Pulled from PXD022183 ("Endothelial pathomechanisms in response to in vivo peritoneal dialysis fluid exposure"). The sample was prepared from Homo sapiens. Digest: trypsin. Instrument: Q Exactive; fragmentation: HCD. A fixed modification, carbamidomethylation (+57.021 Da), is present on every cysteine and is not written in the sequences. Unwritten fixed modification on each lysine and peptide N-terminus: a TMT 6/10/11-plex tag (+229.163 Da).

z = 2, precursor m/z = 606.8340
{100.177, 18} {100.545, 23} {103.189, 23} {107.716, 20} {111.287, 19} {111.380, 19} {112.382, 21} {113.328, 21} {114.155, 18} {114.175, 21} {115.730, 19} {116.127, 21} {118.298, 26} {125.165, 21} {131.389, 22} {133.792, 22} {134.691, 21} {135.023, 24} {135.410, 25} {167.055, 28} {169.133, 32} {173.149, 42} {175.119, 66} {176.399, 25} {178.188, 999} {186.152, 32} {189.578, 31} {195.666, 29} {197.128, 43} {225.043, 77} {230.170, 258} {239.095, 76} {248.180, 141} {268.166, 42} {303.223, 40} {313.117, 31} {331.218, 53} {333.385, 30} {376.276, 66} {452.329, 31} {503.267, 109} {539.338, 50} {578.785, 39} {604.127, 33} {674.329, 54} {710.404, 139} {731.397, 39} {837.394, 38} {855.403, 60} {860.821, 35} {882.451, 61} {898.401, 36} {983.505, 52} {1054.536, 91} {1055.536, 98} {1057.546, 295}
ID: TGDGNYK (prob. 0.90)
Precursor mass error: -1.4 ppm | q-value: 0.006 | Protein's organism: Homo sapiens | Observed mass: 1211.653 Da | Order not fixed by the main ion series: G2-D3, G4-N5
Peak assignments:
{100.177, 18} [?] {100.545, 23} [?] {103.189, 23} [?] {107.716, 20} [?] {111.287, 19} [?] {111.380, 19} [?] {112.382, 21} [?] {113.328, 21} [?] {114.155, 18} [?] {114.175, 21} [?] {115.730, 19} [?] {116.127, 21} [?] {118.298, 26} [?] {125.165, 21} [?] {131.389, 22} [?] {133.792, 22} [?] {134.691, 21} [?] {135.023, 24} [?] {135.410, 25} [?] {167.055, 28} [?] {169.133, 32} [?] {173.149, 42} [?] {175.119, 66} [?] {176.399, 25} [?] {178.188, 999} [?] {186.152, 32} [?] {189.578, 31} [?] {195.666, 29} [?] {197.128, 43} [?] {225.043, 77} [?] {230.170, 258} [tag ion] {239.095, 76} [?] {248.180, 141} [?] {268.166, 42} [?] {303.223, 40} [a1] {313.117, 31} [?] {331.218, 53} [b1] {333.385, 30} [?] {376.276, 66} [y1] {452.329, 31} [?] {503.267, 109} [b3] {539.338, 50} [y2] {578.785, 39} [?] {604.127, 33} [?] {674.329, 54} [b5] {710.404, 139} [y4] {731.397, 39} [?] {837.394, 38} [b6] {855.403, 60} [?] {860.821, 35} [?] {882.451, 61} [y6] {898.401, 36} [?] {983.505, 52} [?] {1054.536, 91} [?] {1055.536, 98} [?] {1057.546, 295} [?]